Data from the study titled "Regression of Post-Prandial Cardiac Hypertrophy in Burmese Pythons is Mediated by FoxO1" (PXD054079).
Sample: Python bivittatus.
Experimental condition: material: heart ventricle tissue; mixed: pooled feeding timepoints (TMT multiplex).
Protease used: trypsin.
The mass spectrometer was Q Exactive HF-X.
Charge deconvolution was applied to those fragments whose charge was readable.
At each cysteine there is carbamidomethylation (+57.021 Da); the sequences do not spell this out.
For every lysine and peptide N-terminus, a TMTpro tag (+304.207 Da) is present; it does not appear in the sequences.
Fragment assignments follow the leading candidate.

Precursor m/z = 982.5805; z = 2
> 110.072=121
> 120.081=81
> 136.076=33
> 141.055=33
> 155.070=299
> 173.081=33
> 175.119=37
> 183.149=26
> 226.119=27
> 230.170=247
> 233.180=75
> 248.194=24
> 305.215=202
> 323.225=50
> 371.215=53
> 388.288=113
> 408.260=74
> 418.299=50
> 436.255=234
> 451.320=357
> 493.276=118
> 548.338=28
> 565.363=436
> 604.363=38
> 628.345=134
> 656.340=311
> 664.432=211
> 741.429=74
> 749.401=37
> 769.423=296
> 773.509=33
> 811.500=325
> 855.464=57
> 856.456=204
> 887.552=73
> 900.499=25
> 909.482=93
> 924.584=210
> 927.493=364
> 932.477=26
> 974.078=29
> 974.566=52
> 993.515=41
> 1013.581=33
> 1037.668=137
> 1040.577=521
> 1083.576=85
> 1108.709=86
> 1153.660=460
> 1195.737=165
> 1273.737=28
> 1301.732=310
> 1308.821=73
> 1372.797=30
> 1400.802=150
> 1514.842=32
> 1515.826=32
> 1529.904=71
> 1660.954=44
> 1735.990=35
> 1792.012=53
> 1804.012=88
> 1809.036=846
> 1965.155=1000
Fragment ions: 451.32 (y(1)), 565.36 (y(2)), 664.43 (y(3)), 811.50 (y(4)), 924.58 (y(5)), 1037.67 (y(6)), 1108.71 (y(7)), 1195.74 (y(8)), 1308.82 (y(9)), 436.26 (b(1)), 493.28 (b(2)), 656.34 (b(3)), 769.42 (b(4)), 856.46 (b(5)), 927.49 (b(6)), 1040.58 (b(7)), 1153.66 (b(8)), 548.34 (y(2)-NH3), 909.48 (b(6)-H2O), 408.26 (a(1)), 628.35 (a(3)), 741.43 (a(4)), 120.08 (Imm-F), 136.08 (Imm-Y), 305.22 (whole tag)
Candidate: MGYLSALLFVNK
Certainty: 0.99
Molecular formula: C80[13C]14H152N16[15N]4O22S | Precursor mass error: +0.1 ppm | Cleavages seen: 11 of 11 | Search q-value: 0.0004 | Protein: Glutathione S-transferase LANCL1 (LANCL1, A0A9F2KTU8) | Protein's organism: Python bivittatus | Residues the ladder does not order: none